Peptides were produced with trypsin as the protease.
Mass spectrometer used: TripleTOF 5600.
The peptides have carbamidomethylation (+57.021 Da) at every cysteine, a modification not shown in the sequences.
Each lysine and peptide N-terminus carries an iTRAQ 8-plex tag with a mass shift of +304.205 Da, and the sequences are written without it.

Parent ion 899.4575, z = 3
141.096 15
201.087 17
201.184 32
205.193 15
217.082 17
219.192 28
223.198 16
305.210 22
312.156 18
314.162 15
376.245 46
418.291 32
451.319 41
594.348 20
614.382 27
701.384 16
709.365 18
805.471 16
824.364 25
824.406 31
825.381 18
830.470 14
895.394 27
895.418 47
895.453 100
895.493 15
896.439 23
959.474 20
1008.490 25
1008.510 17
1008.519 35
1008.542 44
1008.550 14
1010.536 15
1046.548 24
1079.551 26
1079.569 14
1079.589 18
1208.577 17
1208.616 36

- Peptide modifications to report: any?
  No.

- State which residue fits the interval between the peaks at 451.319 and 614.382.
  The step is 163.063; tyrosine (Y) has residue mass 163.063 and matches it.

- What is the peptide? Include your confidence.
  AAFDDAIAELDTLSEESYK
Probability correct: 99%

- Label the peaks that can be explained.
  m/z 376.245: b1
m/z 451.319: y1
m/z 594.348: b3
m/z 614.382: y2
m/z 824.406: b5
m/z 830.470: y4
m/z 895.453: b6
m/z 1008.519: b7
m/z 1046.548: y6
m/z 1079.569: b8
m/z 1208.616: b9